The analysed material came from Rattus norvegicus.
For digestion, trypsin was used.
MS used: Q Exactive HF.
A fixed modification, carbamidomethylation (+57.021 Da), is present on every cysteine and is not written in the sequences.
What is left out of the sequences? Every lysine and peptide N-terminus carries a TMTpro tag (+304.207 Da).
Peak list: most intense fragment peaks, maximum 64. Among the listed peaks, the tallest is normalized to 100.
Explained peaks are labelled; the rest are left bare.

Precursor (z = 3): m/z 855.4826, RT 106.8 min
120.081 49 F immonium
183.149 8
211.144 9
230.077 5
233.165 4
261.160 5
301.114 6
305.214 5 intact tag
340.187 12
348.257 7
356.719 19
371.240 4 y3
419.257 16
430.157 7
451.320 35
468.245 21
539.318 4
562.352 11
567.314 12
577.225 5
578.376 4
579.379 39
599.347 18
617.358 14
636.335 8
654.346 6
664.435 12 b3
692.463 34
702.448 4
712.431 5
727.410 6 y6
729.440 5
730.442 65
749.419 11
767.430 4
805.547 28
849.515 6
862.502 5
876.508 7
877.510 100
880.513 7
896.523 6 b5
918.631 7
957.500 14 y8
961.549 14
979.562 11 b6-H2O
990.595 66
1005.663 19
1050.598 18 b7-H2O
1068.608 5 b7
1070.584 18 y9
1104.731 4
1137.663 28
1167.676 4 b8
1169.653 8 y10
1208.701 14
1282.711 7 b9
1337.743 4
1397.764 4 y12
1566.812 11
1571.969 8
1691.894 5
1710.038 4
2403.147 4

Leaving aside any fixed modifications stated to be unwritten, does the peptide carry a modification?
None to report.

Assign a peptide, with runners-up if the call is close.
VLFMTTAVDLVITEVQEPVR
Certainty: secure, 98%

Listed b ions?
b3, b5, b7, b8 and b9.

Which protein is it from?
RAB GTPase activating protein 1 (Rabgap1, D3ZX42), residues 400 to 419 (shared; other genes: 1).